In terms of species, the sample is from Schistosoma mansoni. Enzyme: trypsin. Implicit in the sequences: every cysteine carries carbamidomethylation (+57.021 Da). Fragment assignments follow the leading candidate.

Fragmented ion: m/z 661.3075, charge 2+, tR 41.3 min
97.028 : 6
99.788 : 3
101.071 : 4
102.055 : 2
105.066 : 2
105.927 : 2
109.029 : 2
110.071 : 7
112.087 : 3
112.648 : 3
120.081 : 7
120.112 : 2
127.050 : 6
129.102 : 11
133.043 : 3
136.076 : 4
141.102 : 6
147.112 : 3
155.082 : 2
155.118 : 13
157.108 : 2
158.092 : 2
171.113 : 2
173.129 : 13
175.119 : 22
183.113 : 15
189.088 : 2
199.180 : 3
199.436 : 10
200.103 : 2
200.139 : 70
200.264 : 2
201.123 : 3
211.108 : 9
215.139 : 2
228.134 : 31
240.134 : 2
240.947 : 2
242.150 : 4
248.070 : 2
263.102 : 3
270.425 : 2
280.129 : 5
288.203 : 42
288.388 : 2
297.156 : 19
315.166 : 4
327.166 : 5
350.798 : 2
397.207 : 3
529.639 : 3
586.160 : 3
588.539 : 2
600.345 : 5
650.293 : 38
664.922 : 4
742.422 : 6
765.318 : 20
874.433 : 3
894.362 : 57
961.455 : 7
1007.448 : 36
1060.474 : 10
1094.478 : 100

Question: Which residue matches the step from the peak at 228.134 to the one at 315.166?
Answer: Spacing 87.032 -> serine (S), residue mass 87.032.

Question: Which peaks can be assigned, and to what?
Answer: 175.119 = y1; 288.203 = y2; 650.293 = y5; 765.318 = y6; 894.362 = y7; 1007.448 = y8; 1094.478 = y9; 228.134 = b2; 315.166 = b3; 157.108 = y1-H2O; 158.092 = y1-NH3; 211.108 = b2-NH3; 297.156 = b3-H2O; 200.139 = a2; 173.129 = internal-LS-CO; 183.113 = internal-LS-H2O; 201.123 = internal-LS; 248.070 = internal-SC; 102.055 = imm(E); 112.087 = imm(R-NH3); 133.043 = imm(C(cam))

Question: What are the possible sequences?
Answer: NLSIEDSCDLR
Confidence: 0.99

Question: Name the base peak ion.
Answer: The identity of the m/z 1094.478 peak is y9: the last 9 residues (SIEDSCDLR), charge 1+.